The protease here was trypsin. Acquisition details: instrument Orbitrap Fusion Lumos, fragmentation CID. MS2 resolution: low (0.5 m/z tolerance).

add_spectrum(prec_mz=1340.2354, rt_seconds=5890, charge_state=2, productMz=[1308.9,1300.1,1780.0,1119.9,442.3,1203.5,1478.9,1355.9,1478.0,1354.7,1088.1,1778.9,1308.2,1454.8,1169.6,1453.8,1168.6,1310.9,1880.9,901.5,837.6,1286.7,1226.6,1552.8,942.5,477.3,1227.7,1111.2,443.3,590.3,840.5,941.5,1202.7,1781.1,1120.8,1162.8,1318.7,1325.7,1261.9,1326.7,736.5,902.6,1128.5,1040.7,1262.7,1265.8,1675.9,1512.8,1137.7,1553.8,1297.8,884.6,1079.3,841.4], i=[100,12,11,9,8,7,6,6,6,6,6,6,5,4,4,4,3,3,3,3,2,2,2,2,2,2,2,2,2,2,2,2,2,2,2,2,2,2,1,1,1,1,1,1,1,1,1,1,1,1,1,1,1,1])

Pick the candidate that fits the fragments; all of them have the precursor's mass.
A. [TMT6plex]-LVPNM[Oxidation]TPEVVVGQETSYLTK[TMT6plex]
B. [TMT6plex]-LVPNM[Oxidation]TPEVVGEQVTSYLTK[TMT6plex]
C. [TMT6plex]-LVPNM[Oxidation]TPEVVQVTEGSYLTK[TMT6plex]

The answer is B, [TMT6plex]-LVPNM[Oxidation]TPEVVGEQVTSYLTK[TMT6plex]. b and y ion matches: 15 for A, 17 for B and 14 for C.

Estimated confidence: secure
Peak assignments:
m/z 477.3: y2
m/z 590.3: y3
m/z 840.5: y5
m/z 941.5: y6
m/z 1168.6: y8
m/z 1453.8: y11
m/z 1552.8: y12
m/z 1778.9: y14
m/z 1119.9: y18^2+
m/z 1169.6: y19^2+
m/z 442.3: b2
m/z 901.5: b6
m/z 1226.6: b9
m/z 1325.7: b10
m/z 443.3: b2 13C
m/z 841.4: y5 13C
m/z 902.6: b6 13C
m/z 1227.7: b9 13C
m/z 1326.7: b10 13C
m/z 1454.8: y11 13C
m/z 1553.8: y12 13C